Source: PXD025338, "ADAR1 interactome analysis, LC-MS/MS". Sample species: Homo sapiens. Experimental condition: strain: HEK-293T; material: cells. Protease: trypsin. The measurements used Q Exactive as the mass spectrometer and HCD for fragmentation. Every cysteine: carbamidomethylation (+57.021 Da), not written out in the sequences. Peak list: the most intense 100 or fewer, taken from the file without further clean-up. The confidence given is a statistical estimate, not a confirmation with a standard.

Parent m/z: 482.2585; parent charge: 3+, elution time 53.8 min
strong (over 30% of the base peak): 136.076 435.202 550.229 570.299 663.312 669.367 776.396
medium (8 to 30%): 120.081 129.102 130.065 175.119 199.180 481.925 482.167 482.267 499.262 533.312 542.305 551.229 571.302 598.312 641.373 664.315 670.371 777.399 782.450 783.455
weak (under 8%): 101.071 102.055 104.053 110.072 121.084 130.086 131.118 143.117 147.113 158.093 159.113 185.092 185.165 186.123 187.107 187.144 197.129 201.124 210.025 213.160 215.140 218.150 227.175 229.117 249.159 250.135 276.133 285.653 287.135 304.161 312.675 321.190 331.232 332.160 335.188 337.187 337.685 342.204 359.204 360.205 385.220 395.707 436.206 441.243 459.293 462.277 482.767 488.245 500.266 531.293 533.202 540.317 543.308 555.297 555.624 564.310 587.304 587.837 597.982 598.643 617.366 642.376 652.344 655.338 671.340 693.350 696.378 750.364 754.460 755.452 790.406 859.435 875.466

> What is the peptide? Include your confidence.
1. RDINAVLIDMER: 99%

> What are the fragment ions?
y1	175.119
y2	304.161
y3	435.202
y4	550.229
y5	663.312
y5++	332.160
y6	776.396
y7	875.466
b3	385.220
b4	499.262
b4++	250.135
b5	570.299
b5++	285.653
b6	669.367
b6++	335.188
b7	782.450
y1-NH3	158.093
y2-NH3	287.135
y4-NH3	533.202
b6-NH3	652.344
a5	542.305
a6	641.373
a7	754.460
int VL-CO	185.165
int LI-CO	199.180
int DI-CO	201.124
int VL	213.160
int LI	227.175
int DI	229.117
int LID	342.204
immonium E	102.055
immonium M	104.053
y3 isotope	436.206
b4 isotope	500.266
a5 isotope	543.308
y4 isotope	551.229
b5 isotope	571.302
a6 isotope	642.376
y5 isotope	664.315
b6 isotope	670.371
y6 isotope	777.399
b7 isotope	783.455

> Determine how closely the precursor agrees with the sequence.
Referenced to the computed m/z of 482.2574, the error is +2.3 ppm.

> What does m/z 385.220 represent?
The m/z 385.220 peak is b3, meaning the first 3 residues (RDI), charge 1+.

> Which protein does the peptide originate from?
Double-stranded RNA-specific adenosine deaminase (ADAR, P55265), residues 328 to 339.